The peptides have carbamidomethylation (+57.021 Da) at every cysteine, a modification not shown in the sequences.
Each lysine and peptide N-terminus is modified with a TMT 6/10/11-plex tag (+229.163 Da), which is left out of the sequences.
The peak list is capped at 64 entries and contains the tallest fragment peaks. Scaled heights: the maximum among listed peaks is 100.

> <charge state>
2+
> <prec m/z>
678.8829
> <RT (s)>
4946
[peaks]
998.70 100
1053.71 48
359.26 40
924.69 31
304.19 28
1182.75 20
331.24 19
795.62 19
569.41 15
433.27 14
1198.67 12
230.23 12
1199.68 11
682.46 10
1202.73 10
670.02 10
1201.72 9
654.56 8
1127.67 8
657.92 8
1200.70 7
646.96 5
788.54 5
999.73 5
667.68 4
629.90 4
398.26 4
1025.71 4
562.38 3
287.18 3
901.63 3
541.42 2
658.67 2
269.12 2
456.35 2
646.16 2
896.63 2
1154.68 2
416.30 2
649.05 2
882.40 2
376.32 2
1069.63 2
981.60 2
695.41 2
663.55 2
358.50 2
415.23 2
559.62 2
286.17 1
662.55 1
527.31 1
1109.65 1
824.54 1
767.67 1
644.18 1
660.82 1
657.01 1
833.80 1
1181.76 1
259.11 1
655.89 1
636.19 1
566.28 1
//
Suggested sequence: EPLILEEER [firm]
Elemental formula: C57[13C]4H102N13[15N]O20; Theoretical neutral mass: 1355.7499 Da; Precursor error: +1.0 ppm; Backbone bonds with an ion: 8 of 8; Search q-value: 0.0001; From protein: WD repeat-containing protein 3 (WDR3, Q9UNX4); Position in protein: 707-715; Organism: Homo sapiens; Precursor neutral mass: 1355.751 Da
Matched peaks: y2-NH3 = 287.18, y2 = 304.19, a1 = 331.24, b1 = 359.26, y3 = 433.27, b2 = 456.35, a3 = 541.42, y4 = 562.38, b3 = 569.41, a4 = 654.56, precursor-H2O(2+) = 670.02, b4 = 682.46, y6 = 788.54, b5 = 795.62, a6 = 896.63, y7 = 901.63, b6 = 924.69, y8 = 998.70, y8 iso1 = 999.73, a7 = 1025.71, b7 = 1053.71, a8 = 1154.68, b8 = 1182.75

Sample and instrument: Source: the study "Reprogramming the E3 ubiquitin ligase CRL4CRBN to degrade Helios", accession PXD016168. Sampled organism(s): Homo sapiens. Experimental condition: run type: fraction series; strain: Jurkat; material: cells; health: T-cell acute lymphoblastic leukemia cell line; time: 4 hours; tmt channels: vehicle (DMSO) x3, ALV1 1 µM, ALV2 1 µM; fraction: 14. Enzymatic digestion was performed using trypsin. Instrument: Orbitrap Fusion Lumos; fragmentation: CID. Expect fragment mass errors of up to 0.5 m/z.